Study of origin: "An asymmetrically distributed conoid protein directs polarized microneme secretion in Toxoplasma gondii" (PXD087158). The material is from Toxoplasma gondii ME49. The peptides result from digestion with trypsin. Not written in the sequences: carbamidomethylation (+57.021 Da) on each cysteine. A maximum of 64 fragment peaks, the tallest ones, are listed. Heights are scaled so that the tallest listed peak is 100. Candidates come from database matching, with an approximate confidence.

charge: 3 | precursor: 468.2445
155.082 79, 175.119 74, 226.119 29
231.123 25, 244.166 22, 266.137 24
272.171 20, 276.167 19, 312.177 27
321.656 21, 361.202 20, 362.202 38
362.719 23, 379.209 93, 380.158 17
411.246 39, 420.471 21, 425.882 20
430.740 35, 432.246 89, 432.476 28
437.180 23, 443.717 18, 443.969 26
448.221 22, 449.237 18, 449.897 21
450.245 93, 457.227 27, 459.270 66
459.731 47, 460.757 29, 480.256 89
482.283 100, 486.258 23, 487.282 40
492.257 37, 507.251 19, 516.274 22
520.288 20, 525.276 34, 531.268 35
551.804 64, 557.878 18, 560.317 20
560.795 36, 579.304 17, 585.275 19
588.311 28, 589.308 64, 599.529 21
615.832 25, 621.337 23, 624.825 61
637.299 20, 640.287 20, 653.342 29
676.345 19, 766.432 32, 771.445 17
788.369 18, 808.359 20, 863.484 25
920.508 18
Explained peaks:
175.12,y1 +R
312.18,y2 +H
411.25,y3 +V
482.28,y4 +A
766.43,y8
863.48,y9 +P
432.25,y9²⁺
920.51,y10 +G
460.76,y10²⁺
525.28,y11²⁺ +E
560.80,y12²⁺ +A
589.31,y13²⁺ +G
624.83,y14²⁺ +A
449.24,y15³⁺ +P
155.08,b2 +GP
226.12,b3 +A
637.30,b8
808.36,b11 +GGG
516.27,y11-H2O²⁺
What it could be:
1. GPAGAEGPGGGIAVHR (almost certain)
Modified residues: none; Monoisotopic mass: 1401.7113 Da; Share of listed intensity explained: 37%; Bonds covered: 13 of 15; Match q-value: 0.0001; Species: Toxoplasma gondii; Measured neutral mass: 1401.712 Da